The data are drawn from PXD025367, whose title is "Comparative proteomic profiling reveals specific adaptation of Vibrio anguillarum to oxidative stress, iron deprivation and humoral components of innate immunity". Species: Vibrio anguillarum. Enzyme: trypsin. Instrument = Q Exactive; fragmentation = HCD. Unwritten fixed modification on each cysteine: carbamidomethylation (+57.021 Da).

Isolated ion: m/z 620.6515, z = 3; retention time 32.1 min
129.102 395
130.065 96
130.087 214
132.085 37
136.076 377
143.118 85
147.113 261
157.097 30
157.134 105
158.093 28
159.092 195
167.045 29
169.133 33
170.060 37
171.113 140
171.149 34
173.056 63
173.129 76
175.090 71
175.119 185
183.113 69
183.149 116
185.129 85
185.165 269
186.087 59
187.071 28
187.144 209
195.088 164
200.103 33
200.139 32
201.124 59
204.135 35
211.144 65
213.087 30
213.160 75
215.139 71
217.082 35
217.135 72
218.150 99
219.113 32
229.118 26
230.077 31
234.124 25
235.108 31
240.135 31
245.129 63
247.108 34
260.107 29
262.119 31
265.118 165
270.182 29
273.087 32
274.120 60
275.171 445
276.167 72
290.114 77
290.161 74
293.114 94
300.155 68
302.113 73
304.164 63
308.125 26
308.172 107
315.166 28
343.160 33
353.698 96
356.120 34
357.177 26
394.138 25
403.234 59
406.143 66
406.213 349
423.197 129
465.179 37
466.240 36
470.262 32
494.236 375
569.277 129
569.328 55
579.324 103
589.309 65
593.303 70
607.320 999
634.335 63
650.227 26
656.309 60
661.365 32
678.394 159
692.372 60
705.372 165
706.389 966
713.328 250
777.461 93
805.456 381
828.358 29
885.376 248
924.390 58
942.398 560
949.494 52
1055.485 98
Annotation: [(129.102, "y1-H2O"), (130.087, "y1-NH3"), (136.076, "immonium Y"), (143.118, "internal-GI-CO"), (147.113, "y1"), (157.134, "internal-AL-CO"), (171.113, "internal-GI"), (173.056, "internal-GD"), (185.129, "internal-AL"), (185.165, "internal-LV-CO"), (187.071, "internal-DA"), (195.088, "b2"), (200.139, "y2-H2O"), (201.124, "y2-NH3"), (213.160, "internal-LV"), (218.150, "y2"), (229.118, "internal-ID"), (230.077, "internal-GGD"), (260.107, "internal-MGA"), (270.182, "internal-VIG"), (275.171, "y3"), (290.114, "internal-GSY-H2O"), (290.161, "b3-H2O"), (300.155, "internal-IDA"), (304.164, "b6^2"), (308.125, "internal-GSY"), (308.172, "b3"), (343.160, "internal-IGGD"), (353.698, "b7^2"), (357.177, "internal-GIDA"), (403.234, "b8^2"), (406.213, "y4"), (423.197, "b4"), (466.240, "a5"), (494.236, "b5"), (569.277, "y5"), (579.324, "a6"), (589.309, "b6-H2O"), (607.320, "b6"), (656.309, "y6"), (678.394, "a7"), (706.389, "b7"), (713.328, "y7"), (777.461, "a8"), (805.456, "b8"), (828.358, "y8"), (885.376, "y9"), (924.390, "y10-H2O"), (942.398, "y10"), (1055.485, "y11")]
Candidate sequences:
  HGIDALVVIGGDGSYMGAK, firm
Modified residues: none | Formula: C81H130N22O26S | Error: +4.3 ppm | Intensity explained: 74% | Bond coverage: 17 of 18 | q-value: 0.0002 | Source protein: ATP-dependent 6-phosphofructokinase (pfkA, A0A289GF54) | Position in protein: 93-111 | Organism: Vibrio anguillarum | Measured neutral mass: 1858.933 Da